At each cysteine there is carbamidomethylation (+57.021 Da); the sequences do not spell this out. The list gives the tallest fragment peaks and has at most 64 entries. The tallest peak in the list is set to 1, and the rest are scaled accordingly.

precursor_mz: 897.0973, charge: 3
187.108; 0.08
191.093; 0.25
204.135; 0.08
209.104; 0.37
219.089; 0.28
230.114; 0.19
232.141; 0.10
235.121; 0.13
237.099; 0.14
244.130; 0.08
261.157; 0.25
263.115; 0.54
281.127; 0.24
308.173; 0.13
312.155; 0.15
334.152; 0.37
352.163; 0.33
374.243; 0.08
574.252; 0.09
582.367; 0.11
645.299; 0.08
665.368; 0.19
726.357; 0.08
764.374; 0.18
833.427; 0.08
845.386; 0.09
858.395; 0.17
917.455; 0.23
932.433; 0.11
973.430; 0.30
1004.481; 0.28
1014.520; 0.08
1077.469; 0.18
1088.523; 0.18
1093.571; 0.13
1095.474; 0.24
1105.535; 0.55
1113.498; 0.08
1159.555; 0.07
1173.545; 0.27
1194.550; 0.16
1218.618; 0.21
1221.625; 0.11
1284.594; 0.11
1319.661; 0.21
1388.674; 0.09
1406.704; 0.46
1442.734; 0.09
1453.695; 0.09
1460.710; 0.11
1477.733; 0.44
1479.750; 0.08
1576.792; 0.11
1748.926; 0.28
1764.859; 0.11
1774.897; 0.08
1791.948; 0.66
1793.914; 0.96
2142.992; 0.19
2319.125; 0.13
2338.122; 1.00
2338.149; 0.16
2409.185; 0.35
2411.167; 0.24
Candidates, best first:
#1 [Acetyl]-THAPVDFDTSVASTITSHDAGYINK (0.90)
Modified residues: acetylation on the N-terminus
Precursor mass error: +1.2 ppm
Explained intensity: 57%
Neutral mass: 2688.270 Da
Peak annotations: int. SV 187.11 | int. HA 209.10 | y2-17 244.13 | y2 261.16 | b2-18 263.12 | b2 281.13 | int. PVD 312.16 | b3-18 334.15 | b3 352.16 | y3 374.24 | int. PVDFD 574.25 | b6-18 645.30 | y6 665.37 | y8 917.46 | y9 1004.48 | y10-17 1088.52 | b10-18 1095.47 | y10 1105.54 | b10 1113.50 | b11-18 1194.55 | y11 1218.62 | y12 1319.66 | y13-18 1388.67 | y13 1406.70 | b14-18 1453.70 | y14-17 1460.71 | y14 1477.73 | y15 1576.79 | y17 1764.86 | y22 2338.12 | y23 2409.19 | b23-18 2411.17

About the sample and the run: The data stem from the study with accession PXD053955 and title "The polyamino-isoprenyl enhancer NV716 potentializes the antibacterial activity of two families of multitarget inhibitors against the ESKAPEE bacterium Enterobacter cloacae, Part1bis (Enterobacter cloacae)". Sample species: Enterobacter cloacae. The sample: strain: ATCC 23355; material: cell lysate; extract: streptavidin enrichment of click-labelled proteins. Proteins were digested with trypsin. The mass spectrometer used for acquisition was Q Exactive Plus. Fragment m/z values are singly charged equivalents where a charge could be assigned, and as recorded otherwise.